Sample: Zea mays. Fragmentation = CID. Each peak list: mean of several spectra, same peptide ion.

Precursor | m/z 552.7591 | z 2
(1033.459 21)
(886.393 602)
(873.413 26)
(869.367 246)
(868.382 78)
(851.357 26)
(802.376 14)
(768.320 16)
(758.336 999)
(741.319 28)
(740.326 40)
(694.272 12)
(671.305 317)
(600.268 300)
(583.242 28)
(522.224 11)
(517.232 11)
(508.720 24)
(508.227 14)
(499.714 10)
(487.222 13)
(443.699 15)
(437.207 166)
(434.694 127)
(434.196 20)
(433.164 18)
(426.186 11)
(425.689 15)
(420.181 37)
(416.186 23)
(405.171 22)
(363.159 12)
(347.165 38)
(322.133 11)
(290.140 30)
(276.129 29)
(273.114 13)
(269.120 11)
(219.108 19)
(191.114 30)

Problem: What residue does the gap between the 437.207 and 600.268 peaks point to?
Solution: Taking the difference yields 163.061, in agreement with tyrosine (Y), residue mass 163.063.

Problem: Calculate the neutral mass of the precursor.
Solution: 1103.504 Da, obtained as 2 × (m/z − 1.00728).

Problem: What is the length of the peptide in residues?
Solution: 9 residues in total.

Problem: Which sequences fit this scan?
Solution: AFQSAYFDR (prob. 99%)

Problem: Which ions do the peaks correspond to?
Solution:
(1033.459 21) y8
(886.393 602) y7
(873.413 26) unassigned
(869.367 246) y7-17
(868.382 78) y7-18
(851.357 26) unassigned
(802.376 14) unassigned
(768.320 16) unassigned
(758.336 999) y6
(741.319 28) y6-18 M+1
(740.326 40) y6-18
(694.272 12) unassigned
(671.305 317) y5
(600.268 300) y4
(583.242 28) y4-17
(522.224 11) unassigned
(517.232 11) y8^2
(508.720 24) y8-17^2
(508.227 14) y8-18^2
(499.714 10) unassigned
(487.222 13) b5-18
(443.699 15) y7^2
(437.207 166) y3
(434.694 127) y7-18^2
(434.196 20) b4
(433.164 18) unassigned
(426.186 11) unassigned
(425.689 15) unassigned
(420.181 37) y3-17
(416.186 23) b4-18
(405.171 22) unassigned
(363.159 12) FQS internal
(347.165 38) b3
(322.133 11) SAY internal
(290.140 30) y2
(276.129 29) FQ internal
(273.114 13) y2-17
(269.120 11) unassigned
(219.108 19) b2
(191.114 30) a2

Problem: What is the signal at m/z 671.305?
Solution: The signal at m/z 671.305 corresponds to y5, namely the last 5 residues (AYFDR), charge 1+.

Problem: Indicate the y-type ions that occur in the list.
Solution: y2, y3, y4, y5, y6, y7 and y8.